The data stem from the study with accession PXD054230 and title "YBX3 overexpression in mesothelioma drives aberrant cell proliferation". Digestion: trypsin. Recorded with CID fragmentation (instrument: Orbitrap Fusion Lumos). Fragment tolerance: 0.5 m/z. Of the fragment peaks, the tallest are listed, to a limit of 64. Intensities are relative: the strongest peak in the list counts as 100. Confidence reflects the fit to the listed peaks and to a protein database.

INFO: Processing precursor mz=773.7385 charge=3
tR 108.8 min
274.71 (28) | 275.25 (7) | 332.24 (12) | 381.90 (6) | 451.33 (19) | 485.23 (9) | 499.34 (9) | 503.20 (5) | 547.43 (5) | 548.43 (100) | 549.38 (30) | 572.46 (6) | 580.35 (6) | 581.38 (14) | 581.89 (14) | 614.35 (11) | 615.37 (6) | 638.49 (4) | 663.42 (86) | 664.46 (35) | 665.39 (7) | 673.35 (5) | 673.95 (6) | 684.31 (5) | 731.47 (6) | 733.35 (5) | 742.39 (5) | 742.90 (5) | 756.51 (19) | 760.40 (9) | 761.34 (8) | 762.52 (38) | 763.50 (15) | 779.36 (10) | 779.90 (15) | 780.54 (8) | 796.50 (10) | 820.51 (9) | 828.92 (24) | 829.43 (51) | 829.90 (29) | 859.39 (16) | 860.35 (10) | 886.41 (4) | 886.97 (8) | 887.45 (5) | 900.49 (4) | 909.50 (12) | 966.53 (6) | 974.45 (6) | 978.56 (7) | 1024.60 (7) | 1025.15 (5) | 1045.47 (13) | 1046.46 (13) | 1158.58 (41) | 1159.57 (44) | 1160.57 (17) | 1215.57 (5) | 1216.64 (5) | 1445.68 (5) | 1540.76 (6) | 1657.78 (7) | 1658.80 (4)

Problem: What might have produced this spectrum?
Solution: [Acetyl]-MVTEQEVDAIGQTLVDPK[TMTpro], firm

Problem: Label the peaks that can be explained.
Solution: y1+ 451.33, y2+ 548.43, y2++ 274.71, y3+ 663.42, y3++ 332.24, y4+ 762.52, y4++ 381.90, y8++ 581.38, y10++ 673.35, y14++ 909.50, b4+ 503.20, b6+ 760.40, b7+ 859.39, b8+ 974.45, b9+ 1045.47, b10+ 1158.58, b11+ 1215.57, b14++ 779.36, b15++ 828.92, b16++ 886.41, b4-H2O+ 485.23, b5-NH3+ 614.35, b6-H2O+ 742.39, b14-NH3+ 1540.76, y2+ M+1 549.38, b5-NH3+ M+1 615.37, y3+ M+1 664.46, y4+ M+1 763.50, b7+ M+1 860.35, b11+ M+1 1216.64